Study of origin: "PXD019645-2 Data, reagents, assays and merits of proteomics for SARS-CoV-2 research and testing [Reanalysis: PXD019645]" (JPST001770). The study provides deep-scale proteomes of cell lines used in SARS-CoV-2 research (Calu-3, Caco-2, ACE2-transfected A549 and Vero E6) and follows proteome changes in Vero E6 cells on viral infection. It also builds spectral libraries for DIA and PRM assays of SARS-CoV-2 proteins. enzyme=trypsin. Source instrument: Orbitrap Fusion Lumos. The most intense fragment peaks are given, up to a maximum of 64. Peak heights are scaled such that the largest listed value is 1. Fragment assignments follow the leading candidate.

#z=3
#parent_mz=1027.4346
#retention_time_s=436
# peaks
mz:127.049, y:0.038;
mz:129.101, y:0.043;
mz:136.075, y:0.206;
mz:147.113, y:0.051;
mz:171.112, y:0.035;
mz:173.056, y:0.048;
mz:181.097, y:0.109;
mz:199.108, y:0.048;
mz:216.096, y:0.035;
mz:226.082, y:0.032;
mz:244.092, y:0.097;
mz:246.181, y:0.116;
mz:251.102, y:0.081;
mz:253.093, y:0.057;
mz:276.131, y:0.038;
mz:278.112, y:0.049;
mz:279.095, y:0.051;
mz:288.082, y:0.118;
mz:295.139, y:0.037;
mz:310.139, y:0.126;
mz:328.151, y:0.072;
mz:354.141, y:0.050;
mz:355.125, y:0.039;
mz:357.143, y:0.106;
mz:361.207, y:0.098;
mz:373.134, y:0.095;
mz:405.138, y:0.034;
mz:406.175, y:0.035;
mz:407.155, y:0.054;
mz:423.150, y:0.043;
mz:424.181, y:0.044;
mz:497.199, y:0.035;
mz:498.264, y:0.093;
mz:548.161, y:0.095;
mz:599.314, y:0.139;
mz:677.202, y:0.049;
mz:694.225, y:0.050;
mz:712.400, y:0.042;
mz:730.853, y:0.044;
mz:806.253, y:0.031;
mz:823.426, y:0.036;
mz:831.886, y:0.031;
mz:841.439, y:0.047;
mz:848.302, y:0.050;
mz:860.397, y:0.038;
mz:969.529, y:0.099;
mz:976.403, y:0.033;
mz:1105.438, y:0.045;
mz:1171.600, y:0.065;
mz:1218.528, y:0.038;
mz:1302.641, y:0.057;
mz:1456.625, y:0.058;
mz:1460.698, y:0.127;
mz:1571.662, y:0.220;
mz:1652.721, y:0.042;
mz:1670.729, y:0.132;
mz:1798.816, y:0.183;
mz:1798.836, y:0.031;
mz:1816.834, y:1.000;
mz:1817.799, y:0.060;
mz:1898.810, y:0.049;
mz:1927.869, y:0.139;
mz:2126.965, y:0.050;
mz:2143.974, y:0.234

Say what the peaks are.
y1 +K 147.113
y2 +V 246.181
y3 +D 361.207
y4 +H 498.264
y5 +T 599.314
y6 +I 712.400
y7 +E 841.439
y8 +K 969.529
y10 +SD 1171.600
y11 +M 1302.641
y13 +GT 1460.698
y13++ 730.853
y15++ +SD 831.886
y16++ +G 860.397
y17 +P 1816.834
y20 +PTE 2143.974
b2 +GD 173.056
b3 +D 288.082
b6 +YNE 694.225
y1-H2O 129.101
y7-H2O 823.426
y17-H2O 1798.836
y18-H2O 1927.869
y20-NH3 2126.965
b5-NH3 548.161
b6-NH3 677.202
b7-NH3 806.253
internal PT-CO 171.112
internal PT-H2O 181.097
internal PT 199.108
internal NE-CO 216.096
internal NE-H2O 226.082
internal NE 244.092
internal DY-CO 251.102
internal HD 253.093
internal YN 278.112
internal DY 279.095
internal PTE-H2O 310.139
internal PTE 328.151
internal THD 354.141
internal NEE-H2O 355.125
internal PGSD 357.143
internal NEE 373.134
internal YNE 407.155
imm. Y 136.075

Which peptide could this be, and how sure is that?
GDDYNEENPTEPGSDGTMSDKEITHDVK
Probability correct: 99%

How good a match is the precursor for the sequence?
The m/z should be 1027.4352 in theory, so the error is -0.5 ppm.